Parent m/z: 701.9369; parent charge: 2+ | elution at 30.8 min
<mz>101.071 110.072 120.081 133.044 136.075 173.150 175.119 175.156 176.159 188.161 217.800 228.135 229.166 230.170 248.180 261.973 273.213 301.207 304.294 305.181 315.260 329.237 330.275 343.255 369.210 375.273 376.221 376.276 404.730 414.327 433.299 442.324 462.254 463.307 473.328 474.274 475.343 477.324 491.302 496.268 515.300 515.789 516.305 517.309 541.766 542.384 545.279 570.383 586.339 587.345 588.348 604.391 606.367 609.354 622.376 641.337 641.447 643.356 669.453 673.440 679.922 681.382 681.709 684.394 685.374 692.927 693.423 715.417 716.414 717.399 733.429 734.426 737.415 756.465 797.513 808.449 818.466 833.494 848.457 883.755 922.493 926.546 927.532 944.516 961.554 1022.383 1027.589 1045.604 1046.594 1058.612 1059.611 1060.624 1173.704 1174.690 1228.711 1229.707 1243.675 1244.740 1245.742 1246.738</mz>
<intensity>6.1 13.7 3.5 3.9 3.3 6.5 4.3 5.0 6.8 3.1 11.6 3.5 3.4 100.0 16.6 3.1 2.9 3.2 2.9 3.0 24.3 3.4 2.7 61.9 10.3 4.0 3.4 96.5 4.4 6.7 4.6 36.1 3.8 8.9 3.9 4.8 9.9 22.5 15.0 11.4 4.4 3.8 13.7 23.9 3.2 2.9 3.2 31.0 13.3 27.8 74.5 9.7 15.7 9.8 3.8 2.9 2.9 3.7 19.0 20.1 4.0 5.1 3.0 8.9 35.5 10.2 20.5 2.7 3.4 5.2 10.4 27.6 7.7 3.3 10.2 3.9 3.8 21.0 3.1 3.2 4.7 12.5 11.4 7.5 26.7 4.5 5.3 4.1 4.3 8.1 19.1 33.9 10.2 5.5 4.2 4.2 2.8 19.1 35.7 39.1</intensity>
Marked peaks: immonium Q 101.071 | internal-VQ 228.135 | cleaved tag 230.170 | a1 315.260 | b1 343.255 | y1 376.276 | a2 414.327 | b2 442.324 | y2 477.324 | a3 542.384 | b3 570.383 | y3 606.367 | b4 669.453 | p-H2O++ 692.927 | p-NH3++ 693.423 | y4-H2O 716.414 | y4-NH3 717.399 | y4 734.426 | b5 797.513 | y5 833.494 | b6 926.546 | y6 961.554 | y7 1060.624
Putative peptide: (tmt)-LVQVQETK(tmt) (very strong)
Mods: a TMT 6/10/11-plex tag on the N-terminus and a TMT 6/10/11-plex tag on K8; Formula: C57[13C]8H113N13[15N]2O18; Mass error: -0.3 ppm; Backbone bonds with an ion: 7 of 7; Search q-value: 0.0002; Neutral mass: 1401.859 Da; Residues the ladder does not order: none

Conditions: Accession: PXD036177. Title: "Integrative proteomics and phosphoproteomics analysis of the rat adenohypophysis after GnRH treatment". Sample source (organism): Rattus norvegicus. Experimental condition: material: adenohypophysis; multiplexed conditions: negative control and GnRH (gonadorelin) treated. Peptides were generated by digestion with trypsin. MS instrument: Q Exactive HF | fragmentation: HCD.